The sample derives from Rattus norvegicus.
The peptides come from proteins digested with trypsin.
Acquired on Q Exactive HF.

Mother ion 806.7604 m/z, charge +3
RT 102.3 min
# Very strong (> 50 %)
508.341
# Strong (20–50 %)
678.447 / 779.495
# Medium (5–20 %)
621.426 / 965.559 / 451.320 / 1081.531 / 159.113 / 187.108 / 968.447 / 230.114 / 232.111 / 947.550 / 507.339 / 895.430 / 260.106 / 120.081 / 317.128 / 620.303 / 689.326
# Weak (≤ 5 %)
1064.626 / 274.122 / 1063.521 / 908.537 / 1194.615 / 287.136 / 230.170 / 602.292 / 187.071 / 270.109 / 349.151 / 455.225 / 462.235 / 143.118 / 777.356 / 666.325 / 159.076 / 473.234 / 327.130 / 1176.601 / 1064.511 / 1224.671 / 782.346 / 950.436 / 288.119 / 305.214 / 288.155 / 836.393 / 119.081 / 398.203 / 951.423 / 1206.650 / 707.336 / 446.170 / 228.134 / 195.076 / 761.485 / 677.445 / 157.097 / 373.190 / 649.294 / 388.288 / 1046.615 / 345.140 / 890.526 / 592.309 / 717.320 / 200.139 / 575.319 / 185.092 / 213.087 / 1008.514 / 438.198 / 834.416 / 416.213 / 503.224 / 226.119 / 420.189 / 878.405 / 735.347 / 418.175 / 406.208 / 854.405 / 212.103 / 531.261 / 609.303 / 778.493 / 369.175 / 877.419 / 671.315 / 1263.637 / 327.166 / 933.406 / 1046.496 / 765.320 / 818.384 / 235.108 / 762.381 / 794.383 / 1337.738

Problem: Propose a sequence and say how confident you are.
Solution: SVTQGFSFNILC(+57.02)VGETGIGK(+304.21) - confident

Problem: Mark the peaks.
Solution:
451.320  y(1)+
508.341  y(2)+
621.426  y(3)+
678.447  y(4)+
779.495  y(5)+
908.537  y(6)+
965.559  y(7)+
1064.626  y(8)+
1337.738  y(10)+
187.108  b(2)+
288.155  b(3)+
416.213  b(4)+
473.234  b(5)+
620.303  b(6)+
707.336  b(7)+
854.405  b(8)+
968.447  b(9)+
1081.531  b(10)+
1194.615  b(11)+
761.485  y(5)-H2O+
890.526  y(6)-H2O+
947.550  y(7)-H2O+
1046.615  y(8)-H2O+
1206.650  y(9)-H2O+
398.203  b(4)-H2O+
455.225  b(5)-H2O+
602.292  b(6)-H2O+
689.326  b(7)-H2O+
836.393  b(8)-H2O+
950.436  b(9)-H2O+
951.423  b(9)-NH3+
1063.521  b(10)-H2O+
1064.511  b(10)-NH3+
1176.601  b(11)-H2O+
159.113  a(2)+
592.309  a(6)+
157.097  internal VG
159.076  internal TG
187.071  internal GE
200.139  internal NI-CO
212.103  internal TQ-H2O
228.134  internal NI
230.114  internal TQ
232.111  internal C(+57.02)V-CO
235.108  internal FS
260.106  internal C(+57.02)V
270.109  internal GET-H2O
274.122  internal LC(+57.02)
287.136  internal TQG
288.119  internal GET
317.128  internal C(+57.02)VG
345.140  internal GETG
349.151  internal SFN
373.190  internal LC(+57.02)V
420.189  internal QGFS
446.170  internal C(+57.02)VGE
462.235  internal SFNI
120.081  imm F
305.214  cleaved tag